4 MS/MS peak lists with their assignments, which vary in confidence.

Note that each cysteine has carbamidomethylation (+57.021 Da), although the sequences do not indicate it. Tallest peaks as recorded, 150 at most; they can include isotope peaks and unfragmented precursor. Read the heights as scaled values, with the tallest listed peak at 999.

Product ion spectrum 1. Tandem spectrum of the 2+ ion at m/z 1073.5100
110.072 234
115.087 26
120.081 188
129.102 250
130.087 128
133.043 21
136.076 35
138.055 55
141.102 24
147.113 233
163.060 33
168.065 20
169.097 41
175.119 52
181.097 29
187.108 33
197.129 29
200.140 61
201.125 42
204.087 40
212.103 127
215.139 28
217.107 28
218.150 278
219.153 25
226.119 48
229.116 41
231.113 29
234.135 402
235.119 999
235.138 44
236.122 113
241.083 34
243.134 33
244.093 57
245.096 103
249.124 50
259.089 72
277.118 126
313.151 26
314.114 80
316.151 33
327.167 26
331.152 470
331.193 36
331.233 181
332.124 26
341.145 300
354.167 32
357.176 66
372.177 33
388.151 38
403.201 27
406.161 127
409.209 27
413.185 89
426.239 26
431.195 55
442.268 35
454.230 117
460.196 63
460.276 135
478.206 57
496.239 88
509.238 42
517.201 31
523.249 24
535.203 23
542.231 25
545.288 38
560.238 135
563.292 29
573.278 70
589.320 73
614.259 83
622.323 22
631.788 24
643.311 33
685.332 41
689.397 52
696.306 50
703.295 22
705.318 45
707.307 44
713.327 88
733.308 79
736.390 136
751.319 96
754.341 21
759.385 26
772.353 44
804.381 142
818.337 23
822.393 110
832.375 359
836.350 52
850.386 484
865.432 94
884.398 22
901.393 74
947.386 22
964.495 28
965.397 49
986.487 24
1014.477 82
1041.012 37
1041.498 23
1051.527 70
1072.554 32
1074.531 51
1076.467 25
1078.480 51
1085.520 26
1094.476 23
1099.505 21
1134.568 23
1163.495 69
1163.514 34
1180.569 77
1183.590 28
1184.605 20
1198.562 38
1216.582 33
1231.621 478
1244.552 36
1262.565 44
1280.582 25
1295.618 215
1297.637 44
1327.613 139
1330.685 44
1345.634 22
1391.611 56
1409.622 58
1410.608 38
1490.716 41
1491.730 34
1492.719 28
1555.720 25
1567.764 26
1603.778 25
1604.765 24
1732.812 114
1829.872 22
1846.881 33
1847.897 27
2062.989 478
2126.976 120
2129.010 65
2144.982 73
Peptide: HPNEICVPM[Oxidation]SVEFEELAK as its M+1 isotope
Estimated probability: 0.50
Competing matches: HPNEICVPM[Oxidation]SVEFEEIAK as its M+1 isotope (0.50)
Mass alone cannot separate the I and L versions.
Precursor neutral mass: 2145.005 Da (M+1 peak)
Peak labels, taking the likeliest candidate: 110.072 -> imm(H); 120.081 -> imm(F); 129.102 -> y1-H2O; 130.087 -> y1-NH3; 133.043 -> imm(C(cam)); 147.113 -> y1; 169.097 -> internal-SV-H2O; 187.108 -> internal-SV; 197.129 -> internal-VP; 200.140 -> y2-H2O; 201.125 -> y2-NH3; 212.103 -> internal-PN; 215.139 -> internal-EI-CO; 217.107 -> b2-H2O; 218.150 -> y2; 219.153 -> y2 isotope; 229.116 -> internal-VE; 235.119 -> b2; 236.122 -> b2 isotope; 241.083 -> internal-EE-H2O; 243.134 -> internal-EI; 244.093 -> internal-NE; 245.096 -> internal-PM[Oxidation]; 249.124 -> internal-EF-CO; 259.089 -> internal-EE; 277.118 -> internal-EF; 314.114 -> internal-PM[Oxidation]S-H2O; 316.151 -> internal-SVE; 331.152 -> b3-H2O; 331.233 -> y3; 332.124 -> internal-PM[Oxidation]S; 341.145 -> internal-PNE; 354.167 -> internal-EEL-H2O; 357.176 -> internal-NEI; 372.177 -> internal-EEL; 388.151 -> internal-EFE-H2O; 406.161 -> internal-EFE; 431.195 -> internal-VPM[Oxidation]S; 442.268 -> y4-H2O; 454.230 -> internal-PNEI; 460.196 -> b4-H2O; 460.276 -> y4; 478.206 -> b4; 517.201 -> internal-NEIC; 535.203 -> internal-EFEE; 560.238 -> internal-PM[Oxidation]SVE; 573.278 -> b5-H2O; 589.320 -> y5; 614.259 -> internal-PNEIC; 631.788 -> b11-H2O 2+; 696.306 -> b12-H2O 2+; 705.318 -> b12 2+; 707.307 -> internal-PM[Oxidation]SVEF; 713.327 -> internal-PNEICV; 733.308 -> b6-H2O; 736.390 -> y6; 751.319 -> b6; 822.393 -> a7; 832.375 -> b7-H2O; 850.386 -> b7; 865.432 -> y7; 964.495 -> y8; 1041.012 -> prec-CH4SO 2+; 1041.498 -> prec-CH4SO 2+ isotope; 1051.527 -> y9; 1076.467 -> b9-H2O; 1094.476 -> b9; 1134.568 -> y10-CH4SO; 1163.495 -> b10-H2O; 1180.569 -> y10-H2O; 1198.562 -> y10; 1216.582 -> b11-CH4SO; 1231.621 -> y11-CH4SO; 1262.565 -> b11-H2O; 1280.582 -> b11; 1295.618 -> y11; 1330.685 -> y12-CH4SO; 1345.634 -> b12-CH4SO; 1391.611 -> b12-H2O; 1409.622 -> b12; 1410.608 -> b12 isotope; 1490.716 -> y13-CH4SO; 1491.730 -> y13-CH4SO isotope; 1492.719 -> y13-CH4SO 2nd isotope; 1846.881 -> y16-CH4SO; 1847.897 -> y16-CH4SO isotope; 2144.982 -> prec

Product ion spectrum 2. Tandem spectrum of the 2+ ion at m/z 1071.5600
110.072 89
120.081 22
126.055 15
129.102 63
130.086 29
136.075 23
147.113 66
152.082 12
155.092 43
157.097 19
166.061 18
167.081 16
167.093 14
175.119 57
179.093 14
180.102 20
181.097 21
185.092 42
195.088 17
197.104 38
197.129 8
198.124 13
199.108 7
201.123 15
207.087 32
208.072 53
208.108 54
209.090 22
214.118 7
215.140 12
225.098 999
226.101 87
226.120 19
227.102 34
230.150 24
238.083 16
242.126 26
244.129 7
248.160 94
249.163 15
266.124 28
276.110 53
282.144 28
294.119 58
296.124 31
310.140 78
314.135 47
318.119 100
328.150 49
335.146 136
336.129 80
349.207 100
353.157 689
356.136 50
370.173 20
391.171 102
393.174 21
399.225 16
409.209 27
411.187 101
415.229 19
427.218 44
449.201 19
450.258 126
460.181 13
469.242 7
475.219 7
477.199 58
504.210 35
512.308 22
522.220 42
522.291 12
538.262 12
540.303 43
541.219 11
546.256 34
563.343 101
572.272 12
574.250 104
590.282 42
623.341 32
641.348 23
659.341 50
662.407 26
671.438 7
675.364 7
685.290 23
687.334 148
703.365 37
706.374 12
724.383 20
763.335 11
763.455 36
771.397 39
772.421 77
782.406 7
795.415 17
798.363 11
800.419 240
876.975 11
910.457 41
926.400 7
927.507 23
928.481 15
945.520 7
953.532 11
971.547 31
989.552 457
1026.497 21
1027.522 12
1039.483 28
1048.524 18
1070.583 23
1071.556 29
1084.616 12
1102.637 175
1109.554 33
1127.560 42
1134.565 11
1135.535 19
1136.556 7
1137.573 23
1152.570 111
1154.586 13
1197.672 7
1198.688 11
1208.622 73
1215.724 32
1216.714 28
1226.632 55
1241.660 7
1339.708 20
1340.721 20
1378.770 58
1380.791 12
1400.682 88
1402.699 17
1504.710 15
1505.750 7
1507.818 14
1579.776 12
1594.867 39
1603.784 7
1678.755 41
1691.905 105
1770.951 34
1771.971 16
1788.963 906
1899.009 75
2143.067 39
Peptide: SHQPPSEYILPETVLTTTK as its M+1 isotope
Estimated probability: 0.99
Competing matches: none
Precursor neutral mass: 2141.105 Da (M+1 peak)
Peak labels: 110.072 -> imm(H); 129.102 -> y1-H2O; 130.086 -> y1-NH3; 136.075 -> imm(Y); 147.113 -> y1; 157.097 -> internal-PS-CO; 167.081 -> internal-PS-H2O; 185.092 -> internal-PS; 197.104 -> a2; 197.129 -> internal-LT-H2O; 198.124 -> internal-QP-CO; 199.108 -> internal-PE-CO; 201.123 -> internal-TV; 207.087 -> b2-H2O; 209.090 -> internal-PE-H2O; 215.140 -> internal-LT; 225.098 -> b2; 226.101 -> b2 isotope; 226.120 -> internal-QP; 227.102 -> internal-PE; 230.150 -> y2-H2O; 248.160 -> y2; 249.163 -> y2 isotope; 266.124 -> internal-HQ; 282.144 -> internal-PPS; 296.124 -> internal-PSE-H2O; 310.140 -> internal-PET-H2O; 314.135 -> internal-PSE; 328.150 -> internal-PET; 335.146 -> b3-H2O; 336.129 -> b3-NH3; 349.207 -> y3; 353.157 -> b3; 411.187 -> internal-PPSE; 427.218 -> internal-PETV; 450.258 -> y4; 477.199 -> internal-PSEY; 540.303 -> internal-PETVL; 563.343 -> y5; 574.250 -> internal-PPSEY; 590.282 -> internal-PSEYI; 641.348 -> internal-PETVLT; 662.407 -> y6; 687.334 -> internal-PPSEYI; 703.365 -> internal-PSEYIL; 763.335 -> b7; 763.455 -> y7; 926.400 -> b8; 971.547 -> y9-H2O; 989.552 -> y9; 1039.483 -> b9; 1084.616 -> y10-H2O; 1102.637 -> y10; 1134.565 -> b10-H2O; 1135.535 -> b10-NH3; 1136.556 -> b10-NH3 isotope; 1152.570 -> b10; 1198.688 -> y11-NH3; 1215.724 -> y11; 1216.714 -> y11 isotope; 1507.818 -> y13; 1594.867 -> y14; 1770.951 -> y16-H2O; 1771.971 -> y16-H2O isotope; 1788.963 -> y16; 1899.009 -> y17-H2O

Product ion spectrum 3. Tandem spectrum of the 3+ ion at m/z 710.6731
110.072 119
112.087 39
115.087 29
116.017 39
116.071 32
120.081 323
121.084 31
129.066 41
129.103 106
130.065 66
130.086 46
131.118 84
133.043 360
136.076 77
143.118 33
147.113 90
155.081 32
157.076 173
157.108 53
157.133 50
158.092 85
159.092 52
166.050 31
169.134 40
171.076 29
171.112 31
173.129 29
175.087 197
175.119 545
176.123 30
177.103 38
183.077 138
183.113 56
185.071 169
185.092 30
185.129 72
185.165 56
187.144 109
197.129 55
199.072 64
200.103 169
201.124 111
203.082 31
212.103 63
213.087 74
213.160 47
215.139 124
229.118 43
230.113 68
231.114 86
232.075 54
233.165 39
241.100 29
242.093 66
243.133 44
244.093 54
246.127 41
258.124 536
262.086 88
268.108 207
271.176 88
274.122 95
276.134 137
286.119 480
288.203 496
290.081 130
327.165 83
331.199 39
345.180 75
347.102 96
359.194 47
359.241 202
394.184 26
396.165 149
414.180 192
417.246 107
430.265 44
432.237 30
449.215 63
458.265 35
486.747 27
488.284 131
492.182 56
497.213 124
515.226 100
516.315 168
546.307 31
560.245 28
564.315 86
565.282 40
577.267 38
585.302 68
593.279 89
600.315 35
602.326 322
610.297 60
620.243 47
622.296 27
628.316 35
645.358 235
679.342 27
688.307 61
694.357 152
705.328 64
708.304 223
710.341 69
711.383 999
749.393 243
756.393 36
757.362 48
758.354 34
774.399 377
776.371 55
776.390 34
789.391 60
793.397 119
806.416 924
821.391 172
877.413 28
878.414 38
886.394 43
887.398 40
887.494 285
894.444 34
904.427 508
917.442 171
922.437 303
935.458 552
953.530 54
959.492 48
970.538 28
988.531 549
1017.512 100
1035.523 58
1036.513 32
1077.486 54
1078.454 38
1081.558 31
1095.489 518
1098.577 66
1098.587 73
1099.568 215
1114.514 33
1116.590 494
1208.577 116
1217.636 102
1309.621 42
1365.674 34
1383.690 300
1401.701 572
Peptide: AQQQHDLTLCEGFNEALR
Estimated probability: 0.99
Competing matches: none
Species: Spodoptera frugiperda
Precursor neutral mass: 2128.997 Da
Peak labels: 110.072 -> imm(H); 112.087 -> imm(R-NH3); 120.081 -> imm(F); 121.084 -> imm(F) isotope; 133.043 -> imm(C(cam)); 157.108 -> y1-H2O; 157.133 -> internal-AL-CO; 158.092 -> y1-NH3; 175.119 -> y1; 176.123 -> y1 isotope; 183.077 -> b2-NH3; 185.129 -> internal-AL; 187.144 -> internal-LT-CO; 197.129 -> internal-LT-H2O; 200.103 -> b2; 201.124 -> internal-DL-CO; 215.139 -> internal-LT; 229.118 -> internal-DL; 244.093 -> internal-NE; 246.127 -> internal-LC-CO; 262.086 -> internal-CE-CO; 271.176 -> y2-NH3; 274.122 -> internal-LC; 288.203 -> y2; 290.081 -> internal-CE; 347.102 -> internal-CEG; 359.241 -> y3; 394.184 -> internal-QQH; 488.284 -> y4; 565.282 -> a5; 585.302 -> y5-NH3; 593.279 -> b5; 602.326 -> y5; 708.304 -> b6; 749.393 -> y6; 789.391 -> y7-NH3; 793.397 -> a7; 806.416 -> y7; 821.391 -> b7; 886.394 -> b15 2+; 894.444 -> a8; 904.427 -> b8-H2O; 917.442 -> y8-H2O; 922.437 -> b8; 935.458 -> y8; 1017.512 -> b9-H2O; 1035.523 -> b9; 1036.513 -> b9 isotope; 1077.486 -> y9-H2O; 1078.454 -> y9-NH3; 1095.489 -> y9; 1208.577 -> y10; 1309.621 -> y11

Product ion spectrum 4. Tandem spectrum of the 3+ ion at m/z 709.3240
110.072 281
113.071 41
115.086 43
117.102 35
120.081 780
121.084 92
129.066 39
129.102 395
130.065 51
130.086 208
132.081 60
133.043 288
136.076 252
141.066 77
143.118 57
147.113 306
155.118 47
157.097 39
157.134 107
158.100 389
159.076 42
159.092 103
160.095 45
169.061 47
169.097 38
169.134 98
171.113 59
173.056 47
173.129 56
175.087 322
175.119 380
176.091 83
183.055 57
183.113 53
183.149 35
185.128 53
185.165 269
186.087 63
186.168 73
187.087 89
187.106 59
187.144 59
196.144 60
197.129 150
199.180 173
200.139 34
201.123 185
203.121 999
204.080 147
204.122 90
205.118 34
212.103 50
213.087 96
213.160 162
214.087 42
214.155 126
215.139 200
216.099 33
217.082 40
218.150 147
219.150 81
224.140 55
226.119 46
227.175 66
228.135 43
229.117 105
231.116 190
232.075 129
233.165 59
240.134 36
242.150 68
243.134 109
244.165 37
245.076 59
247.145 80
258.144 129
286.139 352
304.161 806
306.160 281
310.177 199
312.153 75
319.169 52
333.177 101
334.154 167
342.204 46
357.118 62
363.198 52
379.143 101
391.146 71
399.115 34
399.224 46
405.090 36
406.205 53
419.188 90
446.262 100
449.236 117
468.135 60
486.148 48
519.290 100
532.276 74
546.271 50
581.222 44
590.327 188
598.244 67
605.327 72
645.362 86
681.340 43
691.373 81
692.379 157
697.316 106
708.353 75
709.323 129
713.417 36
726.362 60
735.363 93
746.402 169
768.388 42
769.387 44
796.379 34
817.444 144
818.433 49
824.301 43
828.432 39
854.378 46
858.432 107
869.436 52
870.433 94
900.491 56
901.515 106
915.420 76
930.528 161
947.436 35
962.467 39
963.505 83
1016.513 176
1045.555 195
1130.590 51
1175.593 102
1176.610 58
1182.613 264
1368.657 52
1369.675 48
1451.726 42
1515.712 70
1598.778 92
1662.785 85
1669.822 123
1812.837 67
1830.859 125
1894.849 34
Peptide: MVCAFM[Oxidation]GEHDLATLIDER as its M+2 isotope
Estimated probability: 0.99
Competing matches: none
Precursor neutral mass: 2124.950 Da (M+2 peak)
Peak labels: 110.072 -> imm(H); 120.081 -> imm(F); 121.084 -> imm(F) isotope; 133.043 -> imm(C(cam)); 175.119 -> y1; 203.121 -> a2; 204.122 -> a2 isotope; 231.116 -> b2; 304.161 -> y2; 342.204 -> internal-LID; 379.143 -> internal-CAF; 391.146 -> b3; 419.188 -> y3; 532.276 -> y4; 645.362 -> y5; 746.402 -> y6; 817.444 -> y7; 915.420 -> y16-CH4SO 2+; 930.528 -> y8; 947.436 -> y16 2+; 1045.555 -> y9; 1182.613 -> y10; 1451.726 -> y13-CH4SO; 1515.712 -> y13; 1598.778 -> y14-CH4SO; 1662.785 -> y14; 1669.822 -> y15-CH4SO

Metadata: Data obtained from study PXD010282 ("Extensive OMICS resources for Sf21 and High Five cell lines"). The study covers Spodoptera frugiperda and Trichoplusia ni. Sample conditions: strain: Sf21; material: cells; extract: tryptic peptides, high pH reversed-phase prefractionated; method: MaxQuant Andromeda peak list, HCD FTMS. The digesting enzyme was trypsin. Peaks come from MaxQuant's processed lists, in which most multiply charged fragments are given as 1+.